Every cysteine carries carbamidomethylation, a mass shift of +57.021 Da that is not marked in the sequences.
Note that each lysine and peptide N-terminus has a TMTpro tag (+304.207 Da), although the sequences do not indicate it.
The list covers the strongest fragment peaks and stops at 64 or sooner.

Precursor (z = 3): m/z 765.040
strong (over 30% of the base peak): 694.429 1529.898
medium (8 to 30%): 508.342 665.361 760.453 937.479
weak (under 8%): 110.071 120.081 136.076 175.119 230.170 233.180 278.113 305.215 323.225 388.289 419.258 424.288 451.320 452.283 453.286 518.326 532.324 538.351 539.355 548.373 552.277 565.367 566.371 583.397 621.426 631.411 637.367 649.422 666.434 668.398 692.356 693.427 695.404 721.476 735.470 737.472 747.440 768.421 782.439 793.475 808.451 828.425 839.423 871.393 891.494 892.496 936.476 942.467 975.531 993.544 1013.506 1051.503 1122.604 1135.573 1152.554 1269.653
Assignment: SCIYNAQTDPFCPIFR (almost certain, 99%)
Mods: only the fixed ones; Calculated mass: 2292.0992 Da; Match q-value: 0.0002; Protein match: P2X purinoceptor 4 (P2rx4, P51577); Location: 216-231; Taxon: Rattus norvegicus; Neutral mass: 2292.098 Da
Peaks accounted for: 120.081 -> imm F, 136.076 -> imm Y, 175.119 -> y1, 305.215 -> whole tag, 532.324 -> y4, 552.277 -> b2, 637.367 -> a3, 665.361 -> b3, 692.356 -> y5, 828.425 -> b4, 839.423 -> y6, 936.476 -> y7, 942.467 -> b5, 1013.506 -> b6, 1051.503 -> y8, 1152.554 -> y9
Further peaks fit a co-eluting peptide: NVLEMTFECQNLGK (3+, m/z 764.41): 451.320 -> y1, 508.342 -> y2, 518.326 -> b2, 621.426 -> y3, 631.411 -> b3, 735.470 -> y4, 760.453 -> b4, 891.494 -> b5

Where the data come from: Sampled organism(s): Rattus norvegicus. The peptides come from proteins digested with trypsin. The measurements were made on Q Exactive HF.